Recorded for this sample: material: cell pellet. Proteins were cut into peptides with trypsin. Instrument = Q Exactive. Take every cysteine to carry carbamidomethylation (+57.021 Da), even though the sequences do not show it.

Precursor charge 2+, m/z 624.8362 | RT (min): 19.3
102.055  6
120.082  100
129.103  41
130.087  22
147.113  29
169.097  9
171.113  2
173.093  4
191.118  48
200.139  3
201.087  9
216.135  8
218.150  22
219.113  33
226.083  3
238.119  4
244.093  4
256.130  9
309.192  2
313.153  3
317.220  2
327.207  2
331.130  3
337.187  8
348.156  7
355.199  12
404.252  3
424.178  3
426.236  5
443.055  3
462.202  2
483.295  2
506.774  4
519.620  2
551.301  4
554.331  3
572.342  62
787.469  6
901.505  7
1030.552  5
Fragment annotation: 120.082 [imm. F], 572.342 [y_6], 191.118 [a_2], 129.103 [y_1-H2O], 219.113 [b_2], 147.113 [y_1], 218.150 [y_2], 130.087 [y_1-NH3], 355.199 [int. PASV], 256.130 [int. PAS], 201.087 [int. AE], 169.097 [int. PA], 216.135 [int. SK], 348.156 [b_3], 901.505 [y_9], 102.055 [imm. E], 787.469 [y_8], 1030.552 [y_10], 426.236 [int. PASVA], 506.774 [y_10-H2O 2+], 244.093 [int. EN], 173.093 [int. AE-CO], 238.119 [int. PAS-H2O], 551.301 [y_11 2+], 226.083 [int. EN-H2O], 404.252 [y_4], 200.139 [y_2-H2O], 554.331 [y_6-H2O], 317.220 [y_3], 462.202 [b_4], 171.113 [int. VA]
Peptide candidates: {"FAENSKPASVAK": "99%"}
Mods: none | Calculated monoisotopic mass: 1247.6510 Da | Share of listed intensity explained: 94% | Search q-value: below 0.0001 | Observed mass: 1247.658 Da